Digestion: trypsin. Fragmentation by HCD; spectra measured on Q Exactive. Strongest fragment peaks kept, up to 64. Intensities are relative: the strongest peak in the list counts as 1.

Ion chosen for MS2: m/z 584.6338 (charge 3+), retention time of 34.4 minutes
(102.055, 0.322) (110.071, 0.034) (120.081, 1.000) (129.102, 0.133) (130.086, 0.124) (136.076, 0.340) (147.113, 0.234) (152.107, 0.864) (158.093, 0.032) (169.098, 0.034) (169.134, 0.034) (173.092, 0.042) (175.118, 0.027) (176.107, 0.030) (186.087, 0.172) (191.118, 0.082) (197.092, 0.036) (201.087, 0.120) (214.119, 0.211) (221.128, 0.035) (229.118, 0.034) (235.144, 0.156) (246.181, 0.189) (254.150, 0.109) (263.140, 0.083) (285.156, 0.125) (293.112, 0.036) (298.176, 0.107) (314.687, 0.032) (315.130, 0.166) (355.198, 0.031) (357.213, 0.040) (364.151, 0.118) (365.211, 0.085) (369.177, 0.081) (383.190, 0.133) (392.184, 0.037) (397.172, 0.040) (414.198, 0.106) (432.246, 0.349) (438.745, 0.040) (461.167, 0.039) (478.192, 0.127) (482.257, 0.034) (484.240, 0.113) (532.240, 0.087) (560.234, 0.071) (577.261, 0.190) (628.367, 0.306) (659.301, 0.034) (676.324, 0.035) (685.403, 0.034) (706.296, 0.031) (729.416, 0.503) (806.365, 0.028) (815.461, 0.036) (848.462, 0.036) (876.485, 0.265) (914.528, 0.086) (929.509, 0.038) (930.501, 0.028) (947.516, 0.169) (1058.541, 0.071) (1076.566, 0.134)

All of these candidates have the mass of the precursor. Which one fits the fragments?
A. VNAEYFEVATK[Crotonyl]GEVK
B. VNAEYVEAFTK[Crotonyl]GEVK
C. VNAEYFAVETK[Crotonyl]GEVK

B
How many b and y ions match? 11 for A, 16 for B and 11 for C.

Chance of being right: 0.99
Interpreted peaks: 120.081 F immonium, 729.416 y6, 432.246 y4, 136.076 Y immonium, 102.055 E immonium, 628.367 y5, 876.485 y7, 147.113 y1, 214.119 b2, 577.261 b5, 246.181 y2, 186.087 int(NA), 947.516 y8, 315.130 int(NAE), 235.144 int(YV-CO), 1076.566 y9, 129.102 y1-H2O, 383.190 int(K[Crotonyl]GE), 478.192 int(NAEY), 285.156 b3, 130.086 y1-NH3, 201.087 int(AE), 364.151 int(AEY), 484.240 int(TK[Crotonyl]GE), 254.150 int(K[Crotonyl]G), 298.176 int(TK[Crotonyl]), 414.198 b4, 365.211 y6^2+, 263.140 int(YV), 560.234 b5-NH3, 173.092 int(AE-CO), 357.213 y3-H2O, 397.172 b4-NH3, 438.745 y7^2+, 929.509 y8-H2O, 392.184 int(EYV), 197.092 b2-NH3, 293.112 int(EY), 676.324 b6, 229.118 int(VE), 659.301 b6-NH3, 314.687 y5^2+, 158.093 int(NA-CO), 355.198 int(TK[Crotonyl]G), 930.501 y8-NH3